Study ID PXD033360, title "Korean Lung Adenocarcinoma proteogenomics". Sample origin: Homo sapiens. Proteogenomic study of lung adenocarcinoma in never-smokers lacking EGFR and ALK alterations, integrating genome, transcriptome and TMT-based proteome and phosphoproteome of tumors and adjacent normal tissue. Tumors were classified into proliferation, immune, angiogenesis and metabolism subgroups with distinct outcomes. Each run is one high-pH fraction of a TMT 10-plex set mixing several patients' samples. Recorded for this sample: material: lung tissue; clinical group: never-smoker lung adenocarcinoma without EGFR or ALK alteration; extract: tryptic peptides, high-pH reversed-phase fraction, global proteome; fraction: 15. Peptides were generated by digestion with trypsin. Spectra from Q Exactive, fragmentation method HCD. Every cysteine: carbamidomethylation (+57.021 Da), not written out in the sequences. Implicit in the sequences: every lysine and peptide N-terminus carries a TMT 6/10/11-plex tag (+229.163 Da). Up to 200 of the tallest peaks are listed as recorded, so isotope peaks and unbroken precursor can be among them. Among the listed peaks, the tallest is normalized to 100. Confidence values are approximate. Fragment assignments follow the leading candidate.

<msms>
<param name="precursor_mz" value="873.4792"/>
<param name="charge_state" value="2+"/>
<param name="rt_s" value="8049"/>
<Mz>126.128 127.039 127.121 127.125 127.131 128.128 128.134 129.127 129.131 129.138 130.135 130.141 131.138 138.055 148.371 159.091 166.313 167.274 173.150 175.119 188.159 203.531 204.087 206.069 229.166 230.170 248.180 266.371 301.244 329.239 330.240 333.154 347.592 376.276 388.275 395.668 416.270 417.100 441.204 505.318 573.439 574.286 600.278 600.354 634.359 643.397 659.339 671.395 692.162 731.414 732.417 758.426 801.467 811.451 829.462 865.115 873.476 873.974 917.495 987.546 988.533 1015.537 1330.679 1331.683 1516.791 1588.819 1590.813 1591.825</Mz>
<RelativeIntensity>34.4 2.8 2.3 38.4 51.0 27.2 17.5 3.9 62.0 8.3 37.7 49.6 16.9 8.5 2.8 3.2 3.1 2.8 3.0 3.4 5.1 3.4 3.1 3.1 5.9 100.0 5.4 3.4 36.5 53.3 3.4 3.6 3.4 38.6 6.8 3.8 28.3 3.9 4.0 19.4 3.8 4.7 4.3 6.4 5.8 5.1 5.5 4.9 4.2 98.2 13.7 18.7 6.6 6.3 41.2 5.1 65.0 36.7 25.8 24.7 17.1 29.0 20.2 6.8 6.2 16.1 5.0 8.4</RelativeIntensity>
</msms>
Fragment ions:
  376.276 y1
  505.318 y2
  634.359 y3
  731.414 y4
  917.495 y5
  988.533 y6
  1330.679 y10
  329.239 b1
  416.270 b2
  600.354 b4
  671.395 b5
  758.426 b6
  829.462 b7
  1015.537 b8
  811.451 b7-H2O
  301.244 a1
  388.275 a2
  643.397 a5
  801.467 a7
  987.546 a8
  873.476 prec²⁺
  600.278 internal-PSASAW
  159.091 imm W
  230.170 tag ion
  126.128 reporter
  127.121 reporter
  127.125 reporter
  127.131 reporter
  128.128 reporter
  128.134 reporter
  129.127 reporter
  129.131 reporter
  129.138 reporter
  130.135 reporter
  130.141 reporter
  131.138 reporter
  330.240 b1 isotope
  732.417 y4 isotope
  873.974 prec²⁺ isotope
  1331.683 y10 isotope
Sequence: VSPSASAWPEEK
ID confidence: almost certain
Mods: only the fixed ones; Precursor error: +2.1 ppm; Bonds covered: 10 of 11; Protein match: Glutaminyl-peptide cyclotransferase (QPCT, Q16769); Protein's organism: Homo sapiens; Measured neutral mass: 1744.944 Da; Peptide ends: one end was not made by the enzyme; Order taken from the database: P3-S4